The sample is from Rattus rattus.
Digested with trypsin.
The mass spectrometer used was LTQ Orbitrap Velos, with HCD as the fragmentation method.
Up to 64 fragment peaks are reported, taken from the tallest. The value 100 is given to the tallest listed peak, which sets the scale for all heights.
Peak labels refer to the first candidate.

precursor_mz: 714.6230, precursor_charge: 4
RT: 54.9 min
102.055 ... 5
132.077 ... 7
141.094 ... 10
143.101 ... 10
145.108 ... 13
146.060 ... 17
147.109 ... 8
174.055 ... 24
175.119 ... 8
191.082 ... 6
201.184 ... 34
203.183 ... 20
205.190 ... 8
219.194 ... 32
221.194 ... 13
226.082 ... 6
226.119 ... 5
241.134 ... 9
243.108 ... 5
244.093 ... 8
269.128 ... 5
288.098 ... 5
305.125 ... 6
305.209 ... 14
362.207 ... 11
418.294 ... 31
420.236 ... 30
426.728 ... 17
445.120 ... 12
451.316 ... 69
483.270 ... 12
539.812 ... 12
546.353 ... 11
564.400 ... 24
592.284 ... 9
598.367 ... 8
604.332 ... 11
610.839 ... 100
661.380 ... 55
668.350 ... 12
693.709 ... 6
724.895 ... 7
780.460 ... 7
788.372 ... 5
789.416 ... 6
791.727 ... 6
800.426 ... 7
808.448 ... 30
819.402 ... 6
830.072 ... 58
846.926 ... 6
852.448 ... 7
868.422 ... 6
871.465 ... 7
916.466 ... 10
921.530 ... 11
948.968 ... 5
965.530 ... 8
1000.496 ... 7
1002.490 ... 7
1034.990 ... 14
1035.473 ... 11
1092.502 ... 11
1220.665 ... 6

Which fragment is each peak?
610.839 y7(2+)
451.316 y1
661.380 b3
418.294 b1
808.448 b4
305.209 whole tag
668.350 y8(2+)
921.530 b5
546.353 b2
724.895 y9(2+)
780.460 a4
1220.665 y7
789.416 y10(2+)
846.926 y11(2+)
102.055 imm(E)

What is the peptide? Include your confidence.
(itraq8)-IQDFLNQDELDPQC(cam)VERK(itraq8) (99%)

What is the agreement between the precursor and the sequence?
Compared with the calculated m/z (714.6259), the error amounts to -4.0 ppm.

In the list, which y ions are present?
y1, y7, y8, y9, y10 and y11.